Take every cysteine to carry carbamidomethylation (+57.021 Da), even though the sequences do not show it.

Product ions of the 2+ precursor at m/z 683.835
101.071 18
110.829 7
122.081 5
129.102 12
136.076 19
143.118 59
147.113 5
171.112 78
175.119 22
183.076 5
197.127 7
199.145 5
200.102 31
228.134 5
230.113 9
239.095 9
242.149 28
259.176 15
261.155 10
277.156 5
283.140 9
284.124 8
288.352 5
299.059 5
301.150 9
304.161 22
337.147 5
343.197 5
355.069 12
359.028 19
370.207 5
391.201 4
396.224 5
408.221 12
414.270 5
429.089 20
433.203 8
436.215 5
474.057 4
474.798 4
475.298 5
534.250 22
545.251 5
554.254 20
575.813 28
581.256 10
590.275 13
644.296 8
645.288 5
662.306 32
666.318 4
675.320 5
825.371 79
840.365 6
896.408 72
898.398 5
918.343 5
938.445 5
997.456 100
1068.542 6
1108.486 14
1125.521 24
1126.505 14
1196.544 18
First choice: GLAQTAYQTEER (99%)
Molecular formula: C57H91N17O22 | Share of listed intensity explained: 69% | From protein: Uncharacterized protein (AXG93_815s1620, A0A176W0C1) | Taxon: Marchantia polymorpha
Ion assignments:
y1	175.119
y2	304.161
y3	433.203
y4	534.250
y5	662.306
y6	825.371
y7	896.408
y8	997.456
y9	1125.521
y10	1196.544
b2	171.112
b3	242.149
b4	370.207
y5-H2O	644.296
y5-NH3	645.288
y9-NH3	1108.486
y9-H2O++	554.254
a2	143.118
parent-NH3++	675.320
internal-AQ	200.102
internal-QT	230.113
internal-AQT-H2O	283.140
internal-AQT	301.150
imm. Q	101.071
imm. Y	136.076

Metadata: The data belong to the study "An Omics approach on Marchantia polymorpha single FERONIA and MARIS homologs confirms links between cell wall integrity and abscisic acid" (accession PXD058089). Biological source: Marchantia polymorpha. Conditions of this sample: run type: fraction series; material: thallus with rhizoids; pooled conditions: Tak-1, Tak-2, Mpfer-1, Mpmri-1; extract: strong cation exchange fractionation; fraction: SCX fraction 6. Protease for the digest: trypsin. Run on Q Exactive Plus, fragmented with HCD.